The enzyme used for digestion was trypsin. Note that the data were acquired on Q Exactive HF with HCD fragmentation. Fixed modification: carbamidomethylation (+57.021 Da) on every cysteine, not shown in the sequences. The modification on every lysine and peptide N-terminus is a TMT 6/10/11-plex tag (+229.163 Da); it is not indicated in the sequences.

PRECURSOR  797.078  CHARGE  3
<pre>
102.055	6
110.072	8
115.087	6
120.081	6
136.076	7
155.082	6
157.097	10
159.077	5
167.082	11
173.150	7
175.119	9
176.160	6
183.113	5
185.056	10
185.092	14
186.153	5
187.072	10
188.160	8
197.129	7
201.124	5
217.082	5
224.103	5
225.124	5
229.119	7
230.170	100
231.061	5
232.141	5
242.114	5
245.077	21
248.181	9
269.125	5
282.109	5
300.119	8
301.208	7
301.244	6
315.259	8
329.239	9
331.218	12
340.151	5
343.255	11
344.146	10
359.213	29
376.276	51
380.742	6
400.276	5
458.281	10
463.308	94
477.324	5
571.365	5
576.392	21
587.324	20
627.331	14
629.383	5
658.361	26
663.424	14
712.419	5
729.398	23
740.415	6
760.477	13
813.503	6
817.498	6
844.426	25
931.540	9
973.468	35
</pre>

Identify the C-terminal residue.
Lysine, symbol K.

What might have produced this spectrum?
VEEAADELDDAAGGGPSLSK
Conf.: 0.99

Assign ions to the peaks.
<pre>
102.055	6 [imm E]
110.072	8 [n/a]
115.087	6 [n/a]
120.081	6 [n/a]
136.076	7 [n/a]
155.082	6 [int(GP)]
157.097	10 [int(PS-CO)]
159.077	5 [int(AD-CO)]
167.082	11 [int(PS-H2O)]
173.150	7 [n/a]
175.119	9 [n/a]
176.160	6 [n/a]
183.113	5 [int(SL-H2O)]
185.056	10 [n/a]
185.092	14 [int(PS)]
186.153	5 [n/a]
187.072	10 [int(AD)]
188.160	8 [n/a]
197.129	7 [n/a]
201.124	5 [int(SL)]
217.082	5 [int(DE-CO)]
224.103	5 [int(GPS-H2O)]
225.124	5 [n/a]
229.119	7 [int(LD)]
230.170	100 [tag ion]
231.061	5 [int(DD)]
232.141	5 [n/a]
242.114	5 [int(GPS)]
245.077	21 [int(DE)]
248.181	9 [n/a]
269.125	5 [int(GGGP)]
282.109	5 [n/a]
300.119	8 [n/a]
301.208	7 [n/a]
301.244	6 [a1]
315.259	8 [n/a]
329.239	9 [b1]
331.218	12 [n/a]
340.151	5 [n/a]
343.255	11 [n/a]
344.146	10 [int(LDD)]
359.213	29 [n/a]
376.276	51 [y1]
380.742	6 [y5++]
400.276	5 [n/a]
458.281	10 [b2]
463.308	94 [y2]
477.324	5 [n/a]
571.365	5 [n/a]
576.392	21 [y3]
587.324	20 [b3]
627.331	14 [n/a]
629.383	5 [n/a]
658.361	26 [b4]
663.424	14 [y4]
712.419	5 [n/a]
729.398	23 [b5]
740.415	6 [n/a]
760.477	13 [y5]
813.503	6 [n/a]
817.498	6 [y6]
844.426	25 [b6]
931.540	9 [y8]
973.468	35 [b7]
</pre>